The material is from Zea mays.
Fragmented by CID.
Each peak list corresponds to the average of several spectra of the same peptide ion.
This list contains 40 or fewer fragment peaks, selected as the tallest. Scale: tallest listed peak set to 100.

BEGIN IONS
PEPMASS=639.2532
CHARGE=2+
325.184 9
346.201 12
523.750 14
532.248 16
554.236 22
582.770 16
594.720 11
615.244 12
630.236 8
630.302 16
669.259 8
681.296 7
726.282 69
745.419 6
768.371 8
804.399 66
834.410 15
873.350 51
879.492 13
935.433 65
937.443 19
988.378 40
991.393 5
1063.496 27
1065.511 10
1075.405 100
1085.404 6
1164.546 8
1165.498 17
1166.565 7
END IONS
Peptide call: AMSDFGDDEYK (99%)
PTMs: none | Formula: C54H76N12O22S | Theoretical neutral mass: 1276.4918 Da | Share of listed intensity explained: 45% | Bond coverage: 6 of 10 | Order not fixed by the main ion series: A1-M2, D8-K11
Fragment assignments:
554.236,y4
594.720,y10-H2O 2+
630.236,parent-H2O 2+
669.259,y5
726.282,y6
873.350,y7
988.378,y8
1075.405,y9